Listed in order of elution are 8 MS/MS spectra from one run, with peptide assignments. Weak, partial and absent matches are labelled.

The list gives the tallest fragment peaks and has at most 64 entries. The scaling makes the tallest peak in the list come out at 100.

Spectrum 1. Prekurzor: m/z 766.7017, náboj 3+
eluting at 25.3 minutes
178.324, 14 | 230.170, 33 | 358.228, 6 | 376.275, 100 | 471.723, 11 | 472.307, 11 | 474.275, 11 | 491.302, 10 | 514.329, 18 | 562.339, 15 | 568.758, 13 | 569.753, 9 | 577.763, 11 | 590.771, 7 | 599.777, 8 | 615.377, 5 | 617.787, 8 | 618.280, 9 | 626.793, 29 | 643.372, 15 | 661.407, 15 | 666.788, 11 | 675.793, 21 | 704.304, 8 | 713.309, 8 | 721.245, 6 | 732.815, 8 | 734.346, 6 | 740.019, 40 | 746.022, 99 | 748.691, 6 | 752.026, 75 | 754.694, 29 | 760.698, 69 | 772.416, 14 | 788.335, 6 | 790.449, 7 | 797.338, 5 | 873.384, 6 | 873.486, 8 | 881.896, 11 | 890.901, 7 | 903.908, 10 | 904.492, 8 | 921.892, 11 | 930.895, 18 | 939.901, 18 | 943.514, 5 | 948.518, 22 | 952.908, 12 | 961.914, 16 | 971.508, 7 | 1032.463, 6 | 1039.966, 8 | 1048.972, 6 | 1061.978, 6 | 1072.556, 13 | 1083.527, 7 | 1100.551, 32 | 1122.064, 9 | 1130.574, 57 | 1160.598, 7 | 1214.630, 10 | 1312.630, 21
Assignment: (tmt)-QREEQAEPDGTEVADK(tmt) with a calcium ion in place of two protons (+37.947 Da) (unlocalised)
Assignment confidence: strong
Marked peaks: intact tag = 230.170, b1 = 358.228, y1 = 376.275, y2-NH3 = 474.275, y2 = 491.302, b2 = 514.329, y3 = 562.339, y9-H2O(2+) = 590.771, y9(2+) = 599.777, a3 = 615.377, b3 = 643.372, y4 = 661.407, b9-H2O(2+) = 666.788, b9(2+) = 675.793, b10(2+) = 704.304, precursor-H2O(3+) = 760.698, b4 = 772.416, y5 = 790.449, y6-H2O = 873.486, a6 = 943.514, y7 = 948.518, b15-H2O(2+) = 952.908, b15(2+) = 961.914, b6 = 971.508, a7 = 1072.556, b7-NH3 = 1083.527, b7 = 1100.551

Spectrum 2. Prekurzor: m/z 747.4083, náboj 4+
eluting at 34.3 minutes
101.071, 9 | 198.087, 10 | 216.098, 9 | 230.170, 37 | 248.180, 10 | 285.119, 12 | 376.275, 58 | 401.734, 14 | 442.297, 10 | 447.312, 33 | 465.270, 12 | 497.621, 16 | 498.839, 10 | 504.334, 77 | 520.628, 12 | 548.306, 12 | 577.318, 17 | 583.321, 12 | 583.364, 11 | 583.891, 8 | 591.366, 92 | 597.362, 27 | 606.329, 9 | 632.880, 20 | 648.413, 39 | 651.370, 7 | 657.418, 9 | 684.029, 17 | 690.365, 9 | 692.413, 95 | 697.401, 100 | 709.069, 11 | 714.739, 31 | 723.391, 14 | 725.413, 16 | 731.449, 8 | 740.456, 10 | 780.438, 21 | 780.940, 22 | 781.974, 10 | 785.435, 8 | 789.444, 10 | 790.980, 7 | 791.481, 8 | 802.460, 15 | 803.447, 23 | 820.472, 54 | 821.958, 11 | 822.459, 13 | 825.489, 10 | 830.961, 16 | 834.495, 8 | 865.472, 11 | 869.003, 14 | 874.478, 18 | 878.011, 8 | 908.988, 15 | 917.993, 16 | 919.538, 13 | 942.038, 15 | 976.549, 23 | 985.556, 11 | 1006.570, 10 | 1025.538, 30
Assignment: (tmt)-K(tmt)RAS(ph)LVAQ(deam)PSTSSQSVQTSGAK(tmt)
Assignment confidence: strong
Marked peaks: imm. Q = 101.071, int. SQ-H2O = 198.087, int. SQ = 216.098, intact tag = 230.170, y1 = 376.275, y6-H2O(2+) = 401.734, b4-H3PO4(2+) = 442.297, y2 = 447.312, b8(3+) = 465.270, b9(3+) = 497.621, b5-H3PO4(2+) = 498.839, y3 = 504.334, b7-H3PO4(2+) = 583.891, y4 = 591.366, b6(2+) = 597.362, b7(2+) = 632.880, b8-H3PO4(2+) = 648.413, y5 = 692.413, b8(2+) = 697.401, b10-H3PO4(2+) = 740.456, b10-H2O(2+) = 780.438, b10-H2O(2+) 13C = 780.940, b10(2+) = 789.444, b11-H3PO4(2+) = 790.980, b11-H3PO4(2+) 13C = 791.481, y6-H2O = 802.460, y6-NH3 = 803.447, y6 = 820.472, b11-H2O(2+) = 830.961, b12-H3PO4(2+) = 834.495, b12-H2O(2+) = 874.478, b13-H3PO4(2+) = 878.011, b13-H2O(2+) = 917.993, y7 = 919.538, b14-H3PO4(2+) = 942.038, b15-H3PO4(2+) = 985.556, y8 = 1006.570, b15-H2O(2+) = 1025.538

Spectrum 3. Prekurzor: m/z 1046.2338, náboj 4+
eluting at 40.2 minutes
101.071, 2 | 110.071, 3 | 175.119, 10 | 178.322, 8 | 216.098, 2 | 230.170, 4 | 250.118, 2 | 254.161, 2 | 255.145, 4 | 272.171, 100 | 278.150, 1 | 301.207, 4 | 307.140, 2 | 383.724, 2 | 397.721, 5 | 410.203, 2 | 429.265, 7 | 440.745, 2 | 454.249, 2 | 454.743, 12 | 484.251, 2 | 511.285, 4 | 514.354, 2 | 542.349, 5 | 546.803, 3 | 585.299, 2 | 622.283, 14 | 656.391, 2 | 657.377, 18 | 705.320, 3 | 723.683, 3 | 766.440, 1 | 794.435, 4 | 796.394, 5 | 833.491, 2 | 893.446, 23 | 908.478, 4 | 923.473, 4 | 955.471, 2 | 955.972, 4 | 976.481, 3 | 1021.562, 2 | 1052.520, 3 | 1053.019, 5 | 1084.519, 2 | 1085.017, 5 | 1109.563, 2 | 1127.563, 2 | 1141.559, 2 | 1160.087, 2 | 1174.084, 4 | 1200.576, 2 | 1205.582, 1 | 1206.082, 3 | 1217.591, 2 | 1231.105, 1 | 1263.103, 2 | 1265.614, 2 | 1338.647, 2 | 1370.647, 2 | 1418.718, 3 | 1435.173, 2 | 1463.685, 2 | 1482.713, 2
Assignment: (tmt)-AQIN(deam)HNIAM(ox)QNGRVDGS(ph)NLEGGSQQGPSTPPNTPDPR selected as M+1
Assignment confidence: strong
Marked peaks: imm. Q = 101.071, imm. H = 110.071, y1 = 175.119, int. SQ = 216.098, intact tag = 230.170, y2-H2O = 254.161, y2-NH3 = 255.145, y2 = 272.171, b1 = 301.207, b5(2+) = 397.721, int. TPPN = 410.203, b2 = 429.265, b6(2+) = 454.743, y4 = 484.251, b7(2+) = 511.285, a3 = 514.354, b3 = 542.349, b8(2+) = 546.803, y5 = 585.299, int. PPNTPD = 622.283, b4 = 657.377, a5 = 766.440, b5 = 794.435, y7 = 796.394, y8 = 893.446, b6 = 908.478, y9-H2O = 976.481, b7 = 1021.562, y12-H2O = 1217.591

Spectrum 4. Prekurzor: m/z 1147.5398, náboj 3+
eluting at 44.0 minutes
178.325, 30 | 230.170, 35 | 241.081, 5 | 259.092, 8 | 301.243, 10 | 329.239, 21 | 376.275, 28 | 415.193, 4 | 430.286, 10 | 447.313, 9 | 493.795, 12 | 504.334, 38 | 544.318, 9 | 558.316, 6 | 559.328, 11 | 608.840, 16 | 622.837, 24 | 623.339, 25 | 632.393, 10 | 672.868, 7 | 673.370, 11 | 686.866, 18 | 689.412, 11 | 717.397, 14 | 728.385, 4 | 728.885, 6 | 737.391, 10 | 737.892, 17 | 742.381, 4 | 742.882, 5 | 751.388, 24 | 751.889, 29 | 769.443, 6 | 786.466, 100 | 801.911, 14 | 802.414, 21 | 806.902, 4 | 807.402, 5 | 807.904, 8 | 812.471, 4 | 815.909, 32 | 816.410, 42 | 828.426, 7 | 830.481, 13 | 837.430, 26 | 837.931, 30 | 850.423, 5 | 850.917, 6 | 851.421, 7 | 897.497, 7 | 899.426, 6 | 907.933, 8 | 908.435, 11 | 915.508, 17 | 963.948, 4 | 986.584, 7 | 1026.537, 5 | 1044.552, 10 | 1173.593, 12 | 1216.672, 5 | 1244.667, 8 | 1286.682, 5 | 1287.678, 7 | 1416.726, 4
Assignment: (tmt)-VTEGTIREEQEEC(mmts)DEELEEEPGQGAK(tmt) selected as M+2
Assignment confidence: very strong
Marked peaks: intact tag = 230.170, int. EE-H2O = 241.081, int. EE = 259.092, a1 = 301.243, b1 = 329.239, y1 = 376.275, int. REE = 415.193, b2 = 430.286, y2 = 447.313, b7(2+) = 493.795, y3 = 504.334, b8(2+) = 558.316, b3 = 559.328, b9(2+) = 622.837, b9(2+) 13C = 623.339, y4 = 632.393, b10(2+) = 686.866, y5 = 689.412, b5 = 717.397, b11-H2O(2+) = 742.381, b11-NH3(2+) = 742.882, b11(2+) = 751.388, b11(2+) 13C = 751.889, y6-NH3 = 769.443, y6 = 786.466, b12-H2O(2+) = 806.902, b12-NH3(2+) = 807.402, b12-NH3(2+) 13C = 807.904, b6-H2O = 812.471, b12(2+) = 815.909, b12(2+) 13C = 816.410, b6 = 830.481, y7-H2O = 897.497, y7 = 915.508, b7 = 986.584, y8-H2O = 1026.537, y8 = 1044.552, y9 = 1173.593, a9 = 1216.672, b9 = 1244.667, y10 = 1286.682, y10 13C = 1287.678

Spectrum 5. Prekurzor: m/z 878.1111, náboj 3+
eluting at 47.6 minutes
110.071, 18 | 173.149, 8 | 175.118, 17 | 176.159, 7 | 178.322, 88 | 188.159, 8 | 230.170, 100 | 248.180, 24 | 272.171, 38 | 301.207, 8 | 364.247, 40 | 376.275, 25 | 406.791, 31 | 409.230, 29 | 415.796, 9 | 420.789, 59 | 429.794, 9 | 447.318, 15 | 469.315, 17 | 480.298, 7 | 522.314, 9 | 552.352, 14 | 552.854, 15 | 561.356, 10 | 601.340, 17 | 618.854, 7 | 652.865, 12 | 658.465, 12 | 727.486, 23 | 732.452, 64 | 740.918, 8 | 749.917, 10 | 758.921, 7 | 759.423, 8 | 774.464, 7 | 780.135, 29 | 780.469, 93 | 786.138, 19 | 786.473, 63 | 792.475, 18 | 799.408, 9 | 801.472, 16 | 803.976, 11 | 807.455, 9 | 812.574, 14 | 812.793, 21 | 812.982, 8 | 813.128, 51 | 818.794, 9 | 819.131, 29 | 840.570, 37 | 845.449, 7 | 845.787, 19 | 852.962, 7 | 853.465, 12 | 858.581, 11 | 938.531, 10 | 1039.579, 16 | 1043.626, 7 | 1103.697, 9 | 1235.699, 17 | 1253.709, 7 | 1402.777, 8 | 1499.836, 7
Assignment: (tmt)-AK(tmt)S(ph)LPPS(ph)PVTHS(ph)PLLHPR
Assignment confidence: very strong
Marked peaks: imm. H = 110.071, y1 = 175.118, intact tag = 230.170, y2 = 272.171, b1 = 301.207, b3-H3PO4(2+) = 364.247, y3 = 409.230, b4-H3PO4(2+) = 420.789, b5-H3PO4(2+) = 469.315, y4 = 522.314, b7-H3PO4(2+) = 601.340, b2 = 658.465, b3-H3PO4 = 727.486, y6 = 732.452, b10-H3PO4(2+) = 749.917, y7-H3PO4 = 801.472, b3-H2O = 807.455, b4-H3PO4 = 840.570, precursor-H3PO4(3+) = 845.449, precursor-H3PO4(3+) 13C = 845.787, y9-H3PO4 = 1039.579, y11-H3PO4 = 1235.699

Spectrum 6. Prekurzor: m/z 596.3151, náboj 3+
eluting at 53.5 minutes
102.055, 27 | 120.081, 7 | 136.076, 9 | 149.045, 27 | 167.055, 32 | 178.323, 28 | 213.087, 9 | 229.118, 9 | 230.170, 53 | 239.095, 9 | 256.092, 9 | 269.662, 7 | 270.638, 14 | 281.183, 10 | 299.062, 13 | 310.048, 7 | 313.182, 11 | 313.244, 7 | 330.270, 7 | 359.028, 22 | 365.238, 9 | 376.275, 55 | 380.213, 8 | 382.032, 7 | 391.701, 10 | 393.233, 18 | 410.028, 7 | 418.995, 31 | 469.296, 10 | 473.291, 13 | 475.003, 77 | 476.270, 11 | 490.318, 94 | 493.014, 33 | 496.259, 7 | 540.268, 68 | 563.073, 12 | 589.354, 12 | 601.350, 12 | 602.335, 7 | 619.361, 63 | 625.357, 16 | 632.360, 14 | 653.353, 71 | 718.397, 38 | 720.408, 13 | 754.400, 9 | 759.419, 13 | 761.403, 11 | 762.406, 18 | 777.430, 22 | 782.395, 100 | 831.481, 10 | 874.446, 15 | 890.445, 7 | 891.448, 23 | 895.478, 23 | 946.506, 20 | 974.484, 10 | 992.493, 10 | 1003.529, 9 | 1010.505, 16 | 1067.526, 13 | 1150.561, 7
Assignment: (tmt)-FM(diox)IELDGTENK(tmt)
Assignment confidence: strong
Marked peaks: imm. E = 102.055, imm. F = 120.081, int. LD = 229.118, intact tag = 230.170, y1 = 376.275, y5-H2O(2+) = 380.213, y2-NH3 = 473.291, y2 = 490.318, b2 = 540.268, y3-H2O = 601.350, y3-NH3 = 602.335, y3 = 619.361, a3 = 625.357, b3 = 653.353, y4 = 720.408, a4 = 754.400, y5-H2O = 759.419, y5 = 777.430, b4 = 782.395, y6-H2O = 874.446, b5 = 895.478, b6-H2O = 992.493, b6 = 1010.505, b7 = 1067.526, b8-H2O = 1150.561

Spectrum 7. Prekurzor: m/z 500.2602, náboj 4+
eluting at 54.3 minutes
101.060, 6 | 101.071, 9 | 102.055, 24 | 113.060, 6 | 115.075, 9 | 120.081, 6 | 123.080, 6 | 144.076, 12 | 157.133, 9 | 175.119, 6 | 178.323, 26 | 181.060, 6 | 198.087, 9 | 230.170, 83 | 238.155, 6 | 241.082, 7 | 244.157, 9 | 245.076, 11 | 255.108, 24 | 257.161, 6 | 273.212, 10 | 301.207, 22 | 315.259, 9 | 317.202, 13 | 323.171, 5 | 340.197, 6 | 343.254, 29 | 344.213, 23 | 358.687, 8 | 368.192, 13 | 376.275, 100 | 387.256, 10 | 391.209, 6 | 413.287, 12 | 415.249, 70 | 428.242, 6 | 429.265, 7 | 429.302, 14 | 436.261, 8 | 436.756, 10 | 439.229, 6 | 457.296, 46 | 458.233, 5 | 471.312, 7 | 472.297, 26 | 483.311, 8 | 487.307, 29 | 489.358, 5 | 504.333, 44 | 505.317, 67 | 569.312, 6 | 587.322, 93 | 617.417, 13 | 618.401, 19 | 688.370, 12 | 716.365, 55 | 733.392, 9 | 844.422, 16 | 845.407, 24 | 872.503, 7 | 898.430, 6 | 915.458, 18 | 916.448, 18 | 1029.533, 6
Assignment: (tmt)-IEDEQALGS(ph)QLQ(deam)K(tmt)
Assignment confidence: weak
Competing matches: (tmt)-IEDEQALGS(ph)Q(deam)LQK(tmt) [very weak]; (tmt)-IEDEQALGS(ph)QLQK(tmt) selected as M+1 [very weak]
A deamidated peptide is hard to tell from a heavier isotope of the unmodified one.
Marked peaks (best match): imm. Q = 101.071, imm. E = 102.055, intact tag = 230.170, a1 = 315.259, b1 = 343.254, y1 = 376.275, y6-H3PO4(2+) = 436.756, b2 = 472.297, y2-H2O = 487.307, y2 = 505.317, b3-H2O = 569.312, b3 = 587.322, y3 = 618.401, a4 = 688.370, b4 = 716.365, b5 = 844.422, y6-H3PO4 = 872.503, b6-NH3 = 898.430, b6 = 915.458

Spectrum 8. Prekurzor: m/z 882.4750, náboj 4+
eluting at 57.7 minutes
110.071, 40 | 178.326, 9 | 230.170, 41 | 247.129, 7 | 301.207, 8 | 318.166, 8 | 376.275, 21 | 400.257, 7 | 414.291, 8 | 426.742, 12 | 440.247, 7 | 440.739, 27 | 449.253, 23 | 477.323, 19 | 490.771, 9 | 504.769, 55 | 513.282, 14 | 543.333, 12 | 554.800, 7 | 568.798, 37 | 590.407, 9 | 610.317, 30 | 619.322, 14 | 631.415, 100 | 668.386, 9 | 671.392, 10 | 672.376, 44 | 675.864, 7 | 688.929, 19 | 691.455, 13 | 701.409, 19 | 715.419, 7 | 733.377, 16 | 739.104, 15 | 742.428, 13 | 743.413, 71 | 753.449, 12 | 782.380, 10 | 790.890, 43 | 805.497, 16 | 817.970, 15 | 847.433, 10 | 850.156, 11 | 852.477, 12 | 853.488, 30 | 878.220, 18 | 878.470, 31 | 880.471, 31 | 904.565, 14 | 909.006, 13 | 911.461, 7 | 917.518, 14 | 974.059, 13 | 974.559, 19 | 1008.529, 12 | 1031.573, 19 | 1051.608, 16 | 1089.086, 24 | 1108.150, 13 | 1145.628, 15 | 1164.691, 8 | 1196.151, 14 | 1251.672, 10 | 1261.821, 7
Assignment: (tmt)-ALQ(deam)EAHQQTLDDLQAEEDK(tmt)VNTLTK(tmt)
Assignment confidence: very strong
Marked peaks: imm. H = 110.071, intact tag = 230.170, b1 = 301.207, y1 = 376.275, b2 = 414.291, b6(2+) = 440.739, y2 = 477.323, b7(2+) = 504.769, b3 = 543.333, b8(2+) = 568.798, y3 = 590.407, b9-H2O(2+) = 610.317, b9(2+) = 619.322, y7(2+) = 631.415, b4 = 672.376, b10(2+) = 675.864, y8(2+) = 688.929, y4 = 691.455, a5 = 715.419, b11(2+) = 733.377, b5 = 743.413, y9(2+) = 753.449, b12-NH3(2+) = 782.380, b12(2+) = 790.890, y5 = 805.497, y10(2+) = 817.970, b13(2+) = 847.433, a6 = 852.477, y11(2+) = 853.488, precursor-NH3(4+) = 878.220, precursor-NH3(4+) 13C = 878.470, b6 = 880.471, y6 = 904.565, y12-NH3(2+) = 909.006, b14(2+) = 911.461, y12(2+) = 917.518, y13(2+) = 974.059, y13(2+) 13C = 974.559, b7 = 1008.529, y14(2+) = 1031.573, y15(2+) = 1089.086, y16(2+) = 1145.628, y17(2+) = 1196.151, y18-NH3(2+) = 1251.672, y7 = 1261.821

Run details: The biological material was derived from Mus musculus. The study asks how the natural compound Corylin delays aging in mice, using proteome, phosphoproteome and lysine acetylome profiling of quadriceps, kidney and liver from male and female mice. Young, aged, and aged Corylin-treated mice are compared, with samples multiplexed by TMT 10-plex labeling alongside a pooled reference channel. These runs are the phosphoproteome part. Sample details: strain: C57BL/6J; material: quadriceps muscle; extract: TiO2 phosphopeptide enrichment (acetyl-lysine flow-through); sex: female; mixed groups: young, aged, aged + Corylin, pooled reference. Digestion protease: trypsin. Run on Orbitrap Fusion Lumos.